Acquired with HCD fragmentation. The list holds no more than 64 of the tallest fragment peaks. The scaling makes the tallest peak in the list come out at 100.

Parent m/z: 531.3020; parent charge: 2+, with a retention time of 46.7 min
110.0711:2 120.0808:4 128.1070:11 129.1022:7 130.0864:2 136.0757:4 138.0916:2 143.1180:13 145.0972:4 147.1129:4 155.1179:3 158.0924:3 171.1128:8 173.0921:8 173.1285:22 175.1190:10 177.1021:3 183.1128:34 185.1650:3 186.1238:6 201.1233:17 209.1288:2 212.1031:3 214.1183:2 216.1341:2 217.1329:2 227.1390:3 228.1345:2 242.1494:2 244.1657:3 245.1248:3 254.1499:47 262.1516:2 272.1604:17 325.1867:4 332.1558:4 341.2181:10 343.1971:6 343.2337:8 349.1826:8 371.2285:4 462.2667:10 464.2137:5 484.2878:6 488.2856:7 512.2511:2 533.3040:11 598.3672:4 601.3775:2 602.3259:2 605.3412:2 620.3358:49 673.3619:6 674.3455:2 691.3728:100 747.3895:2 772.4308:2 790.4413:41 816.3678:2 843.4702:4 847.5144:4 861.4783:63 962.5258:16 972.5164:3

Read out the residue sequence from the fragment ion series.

For precursor m/z 531.3020 and charge 2+: neutral mass 1060.589 Da.

y ions read from the C-terminal end; the starting point is water plus a proton (19.018):
y1 175.1190: +156.1012 = R
y2 262.1516: +87.0326 = S
y3 349.1826: +87.0310 = S
y4 462.2667: +113.0841 = L/I
y5 533.3040: +71.0373 = A
y6 620.3358: +87.0318 = S
y7 691.3728: +71.0370 = A
y8 790.4413: +99.0685 = V
y9 861.4783: +71.0370 = A
y10 962.5258: +101.0475 = T
Subtracting the last y ion from MH+: 99.07 = V

Series: b; read from: N-terminus; start: a proton (1.007):
b2 201.1233: +200.1160 = perhaps L/I + S, or T + V (order unknown)
b3 272.1604: +71.0371 = A
b4 371.2285: +99.0681 = V

Calculated mass 1060.588 Da; matched peptide VTAVASALSSR. The mass differences alone cannot distinguish L from I.

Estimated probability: 0.99
What each peak is: 175.1190 -> y1, 262.1516 -> y2, 349.1826 -> y3, 462.2667 -> y4, 533.3040 -> y5, 620.3358 -> y6, 691.3728 -> y7, 790.4413 -> y8, 861.4783 -> y9, 962.5258 -> y10, 201.1233 -> b2, 272.1604 -> b3, 371.2285 -> b4, 158.0924 -> y1-NH3, 245.1248 -> y2-NH3, 332.1558 -> y3-NH3, 602.3259 -> y6-H2O, 673.3619 -> y7-H2O, 674.3455 -> y7-NH3, 772.4308 -> y8-H2O, 843.4702 -> y9-H2O, 183.1128 -> b2-H2O, 254.1499 -> b3-H2O, 173.1285 -> a2, 244.1657 -> a3, 343.2337 -> a4, 143.1180 -> internal AV-CO, 145.0972 -> internal TA-CO, 171.1128 -> internal AV, 173.0921 -> internal TA, 242.1494 -> internal AVA, 343.1971 -> internal TAVA